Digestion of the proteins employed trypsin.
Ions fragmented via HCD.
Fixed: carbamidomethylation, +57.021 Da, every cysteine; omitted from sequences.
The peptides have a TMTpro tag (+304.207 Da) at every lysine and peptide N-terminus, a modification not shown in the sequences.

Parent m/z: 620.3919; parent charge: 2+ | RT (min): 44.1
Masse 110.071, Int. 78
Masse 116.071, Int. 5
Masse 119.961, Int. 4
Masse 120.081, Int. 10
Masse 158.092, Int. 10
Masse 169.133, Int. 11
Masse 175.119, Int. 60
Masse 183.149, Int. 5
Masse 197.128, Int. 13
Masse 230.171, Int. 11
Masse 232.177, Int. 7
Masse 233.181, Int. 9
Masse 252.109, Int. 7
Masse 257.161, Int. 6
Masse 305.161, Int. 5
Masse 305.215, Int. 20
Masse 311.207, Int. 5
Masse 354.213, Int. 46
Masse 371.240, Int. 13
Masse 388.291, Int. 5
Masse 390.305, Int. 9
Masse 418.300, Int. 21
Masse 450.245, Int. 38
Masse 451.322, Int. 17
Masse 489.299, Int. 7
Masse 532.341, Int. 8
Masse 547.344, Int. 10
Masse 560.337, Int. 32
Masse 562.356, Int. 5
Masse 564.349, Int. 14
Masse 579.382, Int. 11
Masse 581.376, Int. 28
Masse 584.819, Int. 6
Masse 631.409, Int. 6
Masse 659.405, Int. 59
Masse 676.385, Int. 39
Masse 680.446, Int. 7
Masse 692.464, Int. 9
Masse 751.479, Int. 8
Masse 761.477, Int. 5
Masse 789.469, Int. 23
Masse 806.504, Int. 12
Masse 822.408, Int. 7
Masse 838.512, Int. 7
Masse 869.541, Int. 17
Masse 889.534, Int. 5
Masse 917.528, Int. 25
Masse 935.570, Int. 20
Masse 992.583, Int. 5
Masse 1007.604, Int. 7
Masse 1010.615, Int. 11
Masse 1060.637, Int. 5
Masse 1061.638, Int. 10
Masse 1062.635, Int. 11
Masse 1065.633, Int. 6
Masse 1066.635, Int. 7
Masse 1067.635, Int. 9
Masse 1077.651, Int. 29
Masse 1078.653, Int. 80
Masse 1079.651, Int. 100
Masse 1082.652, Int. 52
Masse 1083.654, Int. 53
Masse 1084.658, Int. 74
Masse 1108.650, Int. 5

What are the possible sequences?
PSAVPLPVR
Estimated probability: 99%

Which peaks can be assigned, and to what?
y1: 175.119
y3: 371.240
y5: 581.376
y6: 680.446
y7: 751.479
y8: 838.512
b2: 489.299
b3: 560.337
b4: 659.405
b6: 869.541
y1-NH3: 158.092
y2-NH3: 257.161
y3-NH3: 354.213
y5-NH3: 564.349
a3: 532.341
a4: 631.409
whole tag: 305.215

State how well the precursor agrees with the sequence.
The computed m/z is 620.3909; the error is therefore +1.7 ppm.

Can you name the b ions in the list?
b2, b3, b4 and b6.